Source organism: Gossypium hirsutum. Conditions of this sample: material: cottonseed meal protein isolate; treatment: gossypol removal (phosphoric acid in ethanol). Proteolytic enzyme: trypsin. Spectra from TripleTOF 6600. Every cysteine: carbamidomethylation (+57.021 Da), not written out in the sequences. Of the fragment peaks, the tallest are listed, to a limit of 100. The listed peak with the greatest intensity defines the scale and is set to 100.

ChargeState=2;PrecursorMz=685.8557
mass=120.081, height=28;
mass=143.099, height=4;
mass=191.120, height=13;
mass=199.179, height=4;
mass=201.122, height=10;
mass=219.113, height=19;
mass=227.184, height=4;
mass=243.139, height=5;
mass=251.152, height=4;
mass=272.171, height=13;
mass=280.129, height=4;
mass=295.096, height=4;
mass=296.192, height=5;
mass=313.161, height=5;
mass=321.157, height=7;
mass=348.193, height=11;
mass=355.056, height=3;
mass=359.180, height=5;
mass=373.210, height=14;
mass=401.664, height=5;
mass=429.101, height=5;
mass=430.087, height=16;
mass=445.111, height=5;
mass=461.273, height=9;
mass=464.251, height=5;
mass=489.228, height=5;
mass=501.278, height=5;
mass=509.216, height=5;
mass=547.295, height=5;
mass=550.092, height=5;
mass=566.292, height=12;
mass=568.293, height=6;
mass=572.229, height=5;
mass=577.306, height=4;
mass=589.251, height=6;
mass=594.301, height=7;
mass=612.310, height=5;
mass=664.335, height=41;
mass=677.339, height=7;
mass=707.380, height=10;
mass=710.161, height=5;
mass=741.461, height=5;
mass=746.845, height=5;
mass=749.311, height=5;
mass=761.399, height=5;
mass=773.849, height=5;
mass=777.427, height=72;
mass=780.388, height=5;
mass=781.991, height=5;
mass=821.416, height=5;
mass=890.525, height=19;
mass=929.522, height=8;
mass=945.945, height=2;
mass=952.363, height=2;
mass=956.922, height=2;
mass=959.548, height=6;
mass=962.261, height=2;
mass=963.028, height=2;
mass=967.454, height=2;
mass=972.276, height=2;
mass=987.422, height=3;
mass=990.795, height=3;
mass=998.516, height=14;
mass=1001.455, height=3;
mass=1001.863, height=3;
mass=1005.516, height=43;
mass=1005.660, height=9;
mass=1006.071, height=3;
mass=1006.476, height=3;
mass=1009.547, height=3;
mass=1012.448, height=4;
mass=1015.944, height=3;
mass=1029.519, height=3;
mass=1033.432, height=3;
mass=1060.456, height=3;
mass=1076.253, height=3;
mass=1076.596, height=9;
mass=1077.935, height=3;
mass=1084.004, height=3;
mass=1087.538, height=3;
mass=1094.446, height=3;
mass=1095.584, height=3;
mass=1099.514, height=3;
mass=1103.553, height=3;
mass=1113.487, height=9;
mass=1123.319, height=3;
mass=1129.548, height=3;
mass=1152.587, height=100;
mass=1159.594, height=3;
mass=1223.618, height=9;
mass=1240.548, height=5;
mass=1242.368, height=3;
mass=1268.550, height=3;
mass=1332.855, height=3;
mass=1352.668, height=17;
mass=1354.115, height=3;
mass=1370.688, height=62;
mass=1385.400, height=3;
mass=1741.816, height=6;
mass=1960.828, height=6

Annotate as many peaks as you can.
120.081 imm(F) | 191.120 a2 | 219.113 b2 | 272.171 y2 | 501.278 y4 | 568.293 y9-NH3(2+) | 594.301 b5 | 664.335 y5 | 677.339 p-NH3(2+) | 707.380 b6 | 777.427 y6 | 890.525 y7 | 998.516 b8 | 1152.587 y9 | 1223.618 y10

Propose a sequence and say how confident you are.
FAFN(deam)LLYQTPR
Posterior probability: 98%